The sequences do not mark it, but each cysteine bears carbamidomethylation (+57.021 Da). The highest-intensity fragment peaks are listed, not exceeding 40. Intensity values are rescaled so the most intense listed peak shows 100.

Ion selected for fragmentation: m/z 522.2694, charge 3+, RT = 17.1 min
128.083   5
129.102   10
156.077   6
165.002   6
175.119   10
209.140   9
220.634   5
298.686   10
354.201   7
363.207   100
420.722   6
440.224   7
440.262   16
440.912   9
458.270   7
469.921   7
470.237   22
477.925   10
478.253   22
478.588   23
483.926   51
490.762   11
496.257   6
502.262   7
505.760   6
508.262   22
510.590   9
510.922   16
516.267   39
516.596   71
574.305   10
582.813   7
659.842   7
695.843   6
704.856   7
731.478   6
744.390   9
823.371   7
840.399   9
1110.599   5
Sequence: DERPARDERPPAR
Confidence in the match: 0.99
Molecular formula: C63H105N25O22
Error: -0.1 ppm
Share of listed intensity explained: 61%
Cleavages seen: 8 of 12
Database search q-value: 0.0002
Species: Trichoplusia ni
Precursor neutral mass: 1563.786 Da
Stretches of unproven order: P4-R6, P10-A12
Identified fragments:
128.083   5 "?"
129.102   10 "?"
156.077   6 "?"
165.002   6 "?"
175.119   10 "y1+"
209.140   9 "?"
220.634   5 "y4++"
298.686   10 "y5++"
354.201   7 "y6-H2O++"
363.207   100 "y6++"
420.722   6 "y7++"
440.224   7 "internal PARD"
440.262   16 "y4+"
440.912   9 "y11+++"
458.270   7 "?"
469.921   7 "?"
470.237   22 "?"
477.925   10 "?"
478.253   22 "?"
478.588   23 "?"
483.926   51 "y12+++"
490.762   11 "?"
496.257   6 "?"
502.262   7 "?"
505.760   6 "?"
508.262   22 "?"
510.590   9 "?"
510.922   16 "?"
516.267   39 "precursor-H2O+++"
516.596   71 "precursor-NH3+++"
574.305   10 "y10-NH3++"
582.813   7 "y10++"
659.842   7 "?"
695.843   6 "b12++"
704.856   7 "?"
731.478   6 "?"
744.390   9 "?"
823.371   7 "b7-NH3+"
840.399   9 "b7+"
1110.599   5 "?"

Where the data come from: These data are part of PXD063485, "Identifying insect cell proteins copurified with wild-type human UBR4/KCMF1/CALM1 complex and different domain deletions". organism=Trichoplusia ni. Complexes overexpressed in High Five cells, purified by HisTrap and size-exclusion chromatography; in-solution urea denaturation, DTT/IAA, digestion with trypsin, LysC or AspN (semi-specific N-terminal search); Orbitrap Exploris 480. The sample: strain: High Five cells; material: purified recombinant human UBR4/KCMF1/CALM1 complex with copurified insect proteins; extract: HisTrap affinity and size-exclusion purification. Digestion enzyme: Asp-N. The measurements used Orbitrap Exploris 480 as the mass spectrometer and HCD for fragmentation.